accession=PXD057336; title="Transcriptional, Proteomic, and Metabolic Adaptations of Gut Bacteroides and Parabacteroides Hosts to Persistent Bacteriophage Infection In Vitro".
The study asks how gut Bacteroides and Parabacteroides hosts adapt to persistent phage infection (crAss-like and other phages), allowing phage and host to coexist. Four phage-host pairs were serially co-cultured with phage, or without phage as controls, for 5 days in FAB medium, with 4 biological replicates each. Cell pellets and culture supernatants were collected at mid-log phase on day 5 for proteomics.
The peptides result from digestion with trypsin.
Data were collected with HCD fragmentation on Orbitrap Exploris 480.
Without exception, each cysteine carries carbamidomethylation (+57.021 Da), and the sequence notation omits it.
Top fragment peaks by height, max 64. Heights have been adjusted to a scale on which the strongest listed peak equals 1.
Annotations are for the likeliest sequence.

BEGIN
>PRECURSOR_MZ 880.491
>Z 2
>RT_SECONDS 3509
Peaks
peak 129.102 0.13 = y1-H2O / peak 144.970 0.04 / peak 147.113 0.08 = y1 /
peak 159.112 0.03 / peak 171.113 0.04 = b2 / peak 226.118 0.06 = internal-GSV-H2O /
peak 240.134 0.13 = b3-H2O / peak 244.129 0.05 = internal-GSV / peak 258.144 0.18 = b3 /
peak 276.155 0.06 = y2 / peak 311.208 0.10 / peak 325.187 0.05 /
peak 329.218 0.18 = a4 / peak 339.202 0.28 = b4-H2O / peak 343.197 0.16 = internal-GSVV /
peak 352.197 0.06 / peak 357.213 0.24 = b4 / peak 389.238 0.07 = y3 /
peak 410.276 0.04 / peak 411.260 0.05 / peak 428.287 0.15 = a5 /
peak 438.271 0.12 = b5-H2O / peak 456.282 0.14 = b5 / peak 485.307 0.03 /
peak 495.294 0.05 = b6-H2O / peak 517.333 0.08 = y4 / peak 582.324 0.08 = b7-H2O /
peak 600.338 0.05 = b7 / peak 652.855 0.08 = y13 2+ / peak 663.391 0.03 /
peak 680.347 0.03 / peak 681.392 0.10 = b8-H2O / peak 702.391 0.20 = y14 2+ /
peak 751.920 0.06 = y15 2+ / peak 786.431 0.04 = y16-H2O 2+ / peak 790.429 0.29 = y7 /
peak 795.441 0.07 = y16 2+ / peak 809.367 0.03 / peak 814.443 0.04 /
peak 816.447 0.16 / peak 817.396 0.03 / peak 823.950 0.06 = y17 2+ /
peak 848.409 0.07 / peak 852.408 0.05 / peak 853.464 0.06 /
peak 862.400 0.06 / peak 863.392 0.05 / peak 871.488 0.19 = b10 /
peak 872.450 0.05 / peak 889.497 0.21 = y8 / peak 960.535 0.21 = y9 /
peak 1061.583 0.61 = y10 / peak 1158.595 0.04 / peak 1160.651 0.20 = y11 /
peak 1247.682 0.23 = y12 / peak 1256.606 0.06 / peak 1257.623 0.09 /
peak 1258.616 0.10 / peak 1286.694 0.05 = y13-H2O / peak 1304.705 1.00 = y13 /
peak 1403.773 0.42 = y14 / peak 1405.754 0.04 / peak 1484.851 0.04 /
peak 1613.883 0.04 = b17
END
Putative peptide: LGSVVGSVTAVSGEKLEK [very strong, 99%]
Modifications: none | Elemental formula: C76H134N20O27 | Residues whose order the peaks leave open: S12-E14